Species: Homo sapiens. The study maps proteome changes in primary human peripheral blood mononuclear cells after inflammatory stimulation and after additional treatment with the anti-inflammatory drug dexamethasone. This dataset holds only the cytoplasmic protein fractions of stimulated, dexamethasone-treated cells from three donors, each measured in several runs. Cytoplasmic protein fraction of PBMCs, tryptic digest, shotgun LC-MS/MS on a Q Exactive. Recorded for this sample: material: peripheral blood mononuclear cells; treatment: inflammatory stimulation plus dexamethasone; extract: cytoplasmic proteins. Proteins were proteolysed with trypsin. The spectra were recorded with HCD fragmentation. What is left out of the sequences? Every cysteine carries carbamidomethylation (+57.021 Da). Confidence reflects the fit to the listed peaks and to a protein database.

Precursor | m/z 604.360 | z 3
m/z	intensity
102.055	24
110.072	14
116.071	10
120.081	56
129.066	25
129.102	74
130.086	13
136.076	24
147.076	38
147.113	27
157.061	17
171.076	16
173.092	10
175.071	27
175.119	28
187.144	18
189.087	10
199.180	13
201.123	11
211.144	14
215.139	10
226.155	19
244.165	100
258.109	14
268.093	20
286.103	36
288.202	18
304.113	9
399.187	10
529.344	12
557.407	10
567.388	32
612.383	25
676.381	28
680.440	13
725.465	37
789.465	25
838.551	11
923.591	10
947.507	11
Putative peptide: SSTSEGLLLKIDPLLPK
Match probability: 0.90
Other candidates: nothing close
Modifications: none | Calculated mass: 1810.0452 Da | Neutral mass: 1810.058 Da
What each peak is: 147.113 y1 +K | 244.165 y2 +P | 567.388 y5 +PLL | 923.591 y8 +KID | 175.071 b2 +SS | 129.102 y1-H2O | 130.086 y1-NH3 | 226.155 y2-H2O | 157.061 b2-H2O | 258.109 b3-H2O | 147.076 a2 | 102.055 Imm-E